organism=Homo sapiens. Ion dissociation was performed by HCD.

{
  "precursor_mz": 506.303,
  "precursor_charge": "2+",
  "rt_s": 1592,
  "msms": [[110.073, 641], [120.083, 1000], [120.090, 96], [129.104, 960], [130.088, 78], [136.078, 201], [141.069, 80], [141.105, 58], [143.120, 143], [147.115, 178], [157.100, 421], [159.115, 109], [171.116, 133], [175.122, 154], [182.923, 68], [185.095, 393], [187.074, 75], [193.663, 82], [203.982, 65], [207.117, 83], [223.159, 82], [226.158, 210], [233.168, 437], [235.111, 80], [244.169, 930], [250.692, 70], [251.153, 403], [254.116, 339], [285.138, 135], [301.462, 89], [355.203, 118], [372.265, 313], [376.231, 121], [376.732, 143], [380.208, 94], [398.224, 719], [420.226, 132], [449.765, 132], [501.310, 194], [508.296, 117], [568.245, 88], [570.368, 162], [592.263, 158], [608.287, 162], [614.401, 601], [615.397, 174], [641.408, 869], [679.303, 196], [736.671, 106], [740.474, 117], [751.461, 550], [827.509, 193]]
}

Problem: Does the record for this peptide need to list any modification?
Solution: No, nothing to report.

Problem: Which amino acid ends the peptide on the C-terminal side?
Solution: Lysine, written K.

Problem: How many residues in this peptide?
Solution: Peptide length = 8 residues.

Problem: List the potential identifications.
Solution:
1. IFHIEKPK | 90%

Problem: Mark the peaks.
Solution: [(147.115, "y1"), (244.169, "y2"), (372.265, "y3"), (501.310, "y4"), (614.401, "y5"), (751.461, "y6"), (376.231, "y6++"), (449.765, "y7++"), (398.224, "b3"), (129.104, "y1-H2O"), (130.088, "y1-NH3"), (226.158, "y2-H2O"), (233.168, "a2"), (355.203, "internal EKP"), (508.296, "internal HIEK"), (110.073, "immonium H"), (120.083, "immonium F")]

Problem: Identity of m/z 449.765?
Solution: That's y7++ at m/z 449.765, in other words the last 7 residues (FHIEKPK), charge 2+.

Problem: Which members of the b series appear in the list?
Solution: b3.

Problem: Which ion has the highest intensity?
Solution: The ion observed at m/z 120.083 is immonium F. It represents the immonium ion of phenylalanine.

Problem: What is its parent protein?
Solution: Serpin B10 (SERPINB10, P48595), residues 228 to 235.